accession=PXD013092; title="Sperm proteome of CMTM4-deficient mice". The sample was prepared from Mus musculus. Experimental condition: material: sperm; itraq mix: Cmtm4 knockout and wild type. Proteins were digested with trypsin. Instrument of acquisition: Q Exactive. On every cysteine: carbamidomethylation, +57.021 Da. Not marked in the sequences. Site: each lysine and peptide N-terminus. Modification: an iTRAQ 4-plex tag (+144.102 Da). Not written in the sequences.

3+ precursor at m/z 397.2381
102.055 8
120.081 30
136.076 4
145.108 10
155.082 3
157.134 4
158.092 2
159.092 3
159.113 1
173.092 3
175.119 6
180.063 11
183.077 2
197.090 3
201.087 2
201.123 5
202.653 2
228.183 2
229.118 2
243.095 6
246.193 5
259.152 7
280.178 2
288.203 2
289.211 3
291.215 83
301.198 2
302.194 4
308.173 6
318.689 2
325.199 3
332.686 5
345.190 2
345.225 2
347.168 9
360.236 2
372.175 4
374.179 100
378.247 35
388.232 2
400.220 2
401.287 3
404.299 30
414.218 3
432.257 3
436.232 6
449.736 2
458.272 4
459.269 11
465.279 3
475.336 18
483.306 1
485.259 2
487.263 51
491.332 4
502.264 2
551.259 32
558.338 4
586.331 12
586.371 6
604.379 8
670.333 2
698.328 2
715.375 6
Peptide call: NDLVEALK (confidence 0.99)
Mods: only the fixed ones
Chemical formula: C47[13C]6H92N12[15N]2O16
Matched intensity: 61%
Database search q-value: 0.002
Order not shown by the fragments: none
Interpreted peaks: Imm-E (102.055), cleaved tag (145.108), internal EA-28 (173.092), internal EA-18 (183.077), internal EA (201.087), internal DL-28 (201.123), y2^2+ (202.653), internal DL (229.118), b1 (259.152), y1 (291.215), b2 (374.179), y2 (404.299), a3 (459.269), y3 (475.336), b3 (487.263), a4 (558.338), b4 (586.331), y4-18 (586.371), y4 (604.379), b5 (715.375)